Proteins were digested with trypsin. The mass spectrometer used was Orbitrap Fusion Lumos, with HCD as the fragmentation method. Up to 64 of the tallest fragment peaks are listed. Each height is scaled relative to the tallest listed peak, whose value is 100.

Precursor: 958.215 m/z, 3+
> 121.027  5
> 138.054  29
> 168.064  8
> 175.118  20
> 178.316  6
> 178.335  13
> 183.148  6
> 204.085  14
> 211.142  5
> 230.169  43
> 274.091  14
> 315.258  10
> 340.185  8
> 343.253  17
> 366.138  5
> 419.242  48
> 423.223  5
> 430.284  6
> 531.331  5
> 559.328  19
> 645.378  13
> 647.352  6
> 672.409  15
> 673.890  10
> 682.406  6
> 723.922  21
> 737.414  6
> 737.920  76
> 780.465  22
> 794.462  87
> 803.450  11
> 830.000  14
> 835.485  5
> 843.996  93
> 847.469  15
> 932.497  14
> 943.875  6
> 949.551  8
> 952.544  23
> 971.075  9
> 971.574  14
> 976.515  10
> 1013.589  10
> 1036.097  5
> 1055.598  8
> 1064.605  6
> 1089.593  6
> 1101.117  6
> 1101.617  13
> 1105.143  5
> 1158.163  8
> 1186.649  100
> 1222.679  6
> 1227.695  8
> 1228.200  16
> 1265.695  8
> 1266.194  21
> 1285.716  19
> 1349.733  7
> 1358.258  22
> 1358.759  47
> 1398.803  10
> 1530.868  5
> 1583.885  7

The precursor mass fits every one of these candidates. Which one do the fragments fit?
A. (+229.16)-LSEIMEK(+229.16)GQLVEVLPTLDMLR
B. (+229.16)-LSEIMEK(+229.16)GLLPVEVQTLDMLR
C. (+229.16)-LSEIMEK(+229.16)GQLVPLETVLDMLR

C, that is, (+229.16)-LSEIMEK(+229.16)GQLVPLETVLDMLR. Per candidate, the matched b and y ions number 23 for A, 18 for B and 26 for C.

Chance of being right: 99%
Peak identities: 175.12 (y1), 183.15 (int(PL-CO)), 211.14 (int(PL)), 230.17 (cleaved tag), 315.26 (a1), 340.19 (int(PLE)), 343.25 (b1), 419.24 (y3), 430.28 (b2), 531.33 (a3), 559.33 (b3), 645.38 (b7²⁺), 647.35 (y5), 672.41 (b4), 673.89 (b8²⁺), 737.92 (b9²⁺), 794.46 (b10²⁺), 803.45 (b5), 835.49 (b11-NH3²⁺), 844.00 (b11²⁺), 847.47 (y7), 932.50 (b6), 952.54 (prec-NH3³⁺), 971.08 (y15²⁺), 971.57 (y15²⁺ 13C), 976.52 (y8), 1013.59 (b14²⁺), 1055.60 (b15-NH3²⁺), 1089.59 (y9), 1101.12 (y17²⁺), 1101.62 (y17²⁺ 13C), 1105.14 (b16-NH3²⁺), 1186.65 (y10), 1227.70 (b18²⁺), 1228.20 (b18²⁺ 13C), 1265.70 (y20²⁺), 1266.19 (y20²⁺ 13C), 1285.72 (y11), 1398.80 (y12), 1583.89 (y14)